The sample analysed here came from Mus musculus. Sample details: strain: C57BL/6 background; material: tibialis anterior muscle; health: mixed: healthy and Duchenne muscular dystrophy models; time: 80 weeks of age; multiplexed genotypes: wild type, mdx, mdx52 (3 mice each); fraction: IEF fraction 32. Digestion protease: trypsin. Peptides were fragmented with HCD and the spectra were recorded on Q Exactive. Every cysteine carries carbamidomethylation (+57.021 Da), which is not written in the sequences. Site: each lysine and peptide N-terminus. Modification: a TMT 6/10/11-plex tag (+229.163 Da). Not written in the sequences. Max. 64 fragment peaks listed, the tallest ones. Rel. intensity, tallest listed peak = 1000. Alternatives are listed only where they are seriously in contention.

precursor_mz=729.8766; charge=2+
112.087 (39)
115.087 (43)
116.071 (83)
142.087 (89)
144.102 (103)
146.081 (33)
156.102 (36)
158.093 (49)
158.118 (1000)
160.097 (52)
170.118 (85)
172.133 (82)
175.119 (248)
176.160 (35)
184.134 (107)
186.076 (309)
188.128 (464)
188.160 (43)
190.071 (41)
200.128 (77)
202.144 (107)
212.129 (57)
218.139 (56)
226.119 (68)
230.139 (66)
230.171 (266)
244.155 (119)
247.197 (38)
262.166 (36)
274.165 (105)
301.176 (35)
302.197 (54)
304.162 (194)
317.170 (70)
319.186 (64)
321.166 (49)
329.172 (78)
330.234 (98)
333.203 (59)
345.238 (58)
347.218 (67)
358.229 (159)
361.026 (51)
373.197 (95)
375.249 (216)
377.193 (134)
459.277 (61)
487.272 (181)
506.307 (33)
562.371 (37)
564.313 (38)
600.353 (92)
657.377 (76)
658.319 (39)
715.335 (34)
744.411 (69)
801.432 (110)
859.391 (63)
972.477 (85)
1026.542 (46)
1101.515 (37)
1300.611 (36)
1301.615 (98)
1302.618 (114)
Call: QELGSGPQEER - 99%
Modified residues: only the fixed ones; Formula: C57[13C]4H100N17[15N]O23; Theoretical neutral mass: 1457.7313 Da; Backbone bonds with an ion: 9 of 10; From protein: Rab-interacting lysosomal protein (Rilp, Q5ND29); Residues: 99-109; Protein's organism: Mus musculus; Measured neutral mass: 1457.739 Da; Order not fixed by the main ion series: P7-Q8
Peaks accounted for: 112.087 (immonium R-NH3), 158.093 (y1-NH3+), 175.119 (y1+), 230.171 (cleaved tag), 304.162 (y2+), 330.234 (a1+), 358.229 (b1+), 459.277 (a2+), 487.272 (b2+), 600.353 (b3+), 657.377 (b4+), 658.319 (y5+), 715.335 (y6+), 744.411 (b5+), 801.432 (b6+), 859.391 (y8+), 972.477 (y9+), 1026.542 (b8+), 1101.515 (y10+)